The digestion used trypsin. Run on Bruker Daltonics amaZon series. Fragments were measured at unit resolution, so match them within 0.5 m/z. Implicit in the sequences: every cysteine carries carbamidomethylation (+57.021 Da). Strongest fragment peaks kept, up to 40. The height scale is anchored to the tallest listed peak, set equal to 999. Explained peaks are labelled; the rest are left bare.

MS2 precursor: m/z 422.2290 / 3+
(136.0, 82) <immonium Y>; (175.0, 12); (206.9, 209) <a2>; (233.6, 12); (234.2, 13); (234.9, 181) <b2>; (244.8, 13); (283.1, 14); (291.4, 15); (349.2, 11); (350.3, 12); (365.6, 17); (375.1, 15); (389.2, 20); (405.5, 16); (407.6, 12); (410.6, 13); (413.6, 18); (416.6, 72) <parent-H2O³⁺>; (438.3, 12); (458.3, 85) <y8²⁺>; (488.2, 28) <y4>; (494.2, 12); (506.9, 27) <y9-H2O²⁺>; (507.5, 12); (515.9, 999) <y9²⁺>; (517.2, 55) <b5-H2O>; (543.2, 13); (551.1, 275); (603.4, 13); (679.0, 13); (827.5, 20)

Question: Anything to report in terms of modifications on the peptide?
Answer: Negative.

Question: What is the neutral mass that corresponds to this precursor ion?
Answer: Evaluating 3 × (m/z − 1.00728) gives 1263.665 Da.

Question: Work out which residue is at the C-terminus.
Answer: K, lysine.

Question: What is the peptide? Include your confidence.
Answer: YADGKLEINNK - confident

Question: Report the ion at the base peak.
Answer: The ion y9²⁺ accounts for m/z 515.9: the last 9 residues (DGKLEINNK), charge 2+.

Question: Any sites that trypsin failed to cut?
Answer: Missed sites: 1, after K5.

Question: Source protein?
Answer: Sulfite reductase, dissimilatory-type, subunit alpha (dsrA, A0A975GRQ8), residues 291 to 301.